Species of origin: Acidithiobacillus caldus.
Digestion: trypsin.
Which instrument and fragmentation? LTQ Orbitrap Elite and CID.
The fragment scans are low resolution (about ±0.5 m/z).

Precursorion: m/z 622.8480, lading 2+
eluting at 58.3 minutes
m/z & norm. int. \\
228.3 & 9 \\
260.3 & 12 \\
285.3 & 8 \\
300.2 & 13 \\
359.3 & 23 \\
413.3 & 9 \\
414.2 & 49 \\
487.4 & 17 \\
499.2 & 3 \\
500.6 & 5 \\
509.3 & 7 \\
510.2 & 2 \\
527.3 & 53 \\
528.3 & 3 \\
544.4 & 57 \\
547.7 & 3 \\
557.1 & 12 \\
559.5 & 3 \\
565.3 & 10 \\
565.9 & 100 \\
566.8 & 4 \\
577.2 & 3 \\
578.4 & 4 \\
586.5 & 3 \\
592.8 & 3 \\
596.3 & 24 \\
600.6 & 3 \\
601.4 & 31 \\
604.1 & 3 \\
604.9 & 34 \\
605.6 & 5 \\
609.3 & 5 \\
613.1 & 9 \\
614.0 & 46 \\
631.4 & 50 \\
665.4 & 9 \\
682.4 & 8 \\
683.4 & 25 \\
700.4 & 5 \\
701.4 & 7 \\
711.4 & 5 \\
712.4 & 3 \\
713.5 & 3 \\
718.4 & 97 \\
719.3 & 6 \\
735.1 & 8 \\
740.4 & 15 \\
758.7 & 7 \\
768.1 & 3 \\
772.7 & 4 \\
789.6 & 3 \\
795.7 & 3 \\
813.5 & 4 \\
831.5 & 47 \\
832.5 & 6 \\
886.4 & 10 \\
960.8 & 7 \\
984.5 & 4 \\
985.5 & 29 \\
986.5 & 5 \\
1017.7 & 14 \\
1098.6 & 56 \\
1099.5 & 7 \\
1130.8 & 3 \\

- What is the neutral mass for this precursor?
  1243.681 Da, obtained as 2 × (m/z − 1.00728).

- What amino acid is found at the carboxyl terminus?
  Lysine, symbol K.

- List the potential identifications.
  1) (+43.01)-ALGELSSGQVLK (90%)

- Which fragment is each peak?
  b(2)+ at 228.3, y(2)+ at 260.3, b(3)+ at 285.3, y(3)+ at 359.3, b(4)+ at 414.2, y(4)+ at 487.4, a(5)+ at 499.2, b(5)+ at 527.3, b(5)+ iso1 at 528.3, y(5)+ at 544.4, y(11)-H2O++ at 557.1, y(11)++ at 565.9, b(6)-H2O+ at 596.3, precursor-H2O++ at 614.0, y(6)+ at 631.4, b(7)-H2O+ at 683.4, y(7)-H2O+ at 700.4, y(7)+ at 718.4, y(7)+ iso1 at 719.3, b(8)-H2O+ at 740.4, y(8)-H2O+ at 813.5, y(8)+ at 831.5, y(8)+ iso1 at 832.5, b(9)+ at 886.4, b(10)+ at 985.5, b(10)+ iso1 at 986.5, y(10)+ at 1017.7, b(11)+ at 1098.6, b(11)+ iso1 at 1099.5

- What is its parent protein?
  Preprotein translocase subunit TatC (BAE27_00980, A0A1E7YRG2), residues 25 to 36.

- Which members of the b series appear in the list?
  b2, b3, b4, b5, b9, b10 and b11.